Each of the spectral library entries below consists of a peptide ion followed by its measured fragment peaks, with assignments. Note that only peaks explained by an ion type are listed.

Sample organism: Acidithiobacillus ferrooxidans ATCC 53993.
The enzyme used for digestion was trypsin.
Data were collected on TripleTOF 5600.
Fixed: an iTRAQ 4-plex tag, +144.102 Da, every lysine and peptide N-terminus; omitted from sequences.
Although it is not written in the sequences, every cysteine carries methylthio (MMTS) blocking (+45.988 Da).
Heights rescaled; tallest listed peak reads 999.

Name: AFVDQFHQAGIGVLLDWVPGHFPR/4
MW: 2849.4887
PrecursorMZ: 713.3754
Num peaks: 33
110.073 546 H immonium
120.083 231 F immonium
159.093 662 W immonium
175.117 170 y1
216.149 250 b1
255.147 217 y2-NH3
272.173 362 y2
363.214 323 b2
402.207 154 y3-NH3
419.239 315 y3
434.283 143 a3
439.207 436 internal PGHF
462.276 388 b3
556.297 144 y4
577.303 913 b4
613.310 390 y5
693.346 256 y6-NH3
705.365 885 b5
710.366 209 y6
809.432 325 y7
852.428 772 b6
961.487 451 a7
989.492 419 b7
995.511 313 y8
1110.534 279 y9
1117.552 132 b8
1223.626 132 y10
1245.593 999 b10
1330.683 290 a11
1358.675 246 b11
1415.706 854 b12
1486.782 197 a13
1514.766 281 b13
Conf.: 99%

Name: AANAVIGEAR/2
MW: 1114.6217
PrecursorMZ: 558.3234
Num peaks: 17
216.149 318 b1
229.133 178 y2-NH3
246.157 522 y2
257.124 366 internal ANA
401.229 318 b3
432.220 175 y4
472.261 400 b4
545.299 331 y5
571.338 392 b5
627.347 65 y6-NH3
644.361 326 y6
684.404 141 b6
715.408 240 y7
812.440 101 y8-NH3
829.456 355 y8
900.489 641 y9
1115.633 999 prec
Conf.: 90%

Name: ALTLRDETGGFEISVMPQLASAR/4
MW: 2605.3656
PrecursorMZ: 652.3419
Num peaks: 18
120.082 271 F immonium
175.118 143 y1
316.163 134 y3-NH3
430.272 110 b3
472.277 110 b7++
517.302 199 y5
645.368 220 y6
725.406 224 y7-NH3
742.417 999 y7
873.449 321 y8
972.538 133 y9
1101.590 120 b9
1158.625 390 b10
1277.695 226 a11
1305.685 430 b11
1406.741 201 a12
1434.738 485 b12
1616.826 245 b14-H2O
Conf.: 99%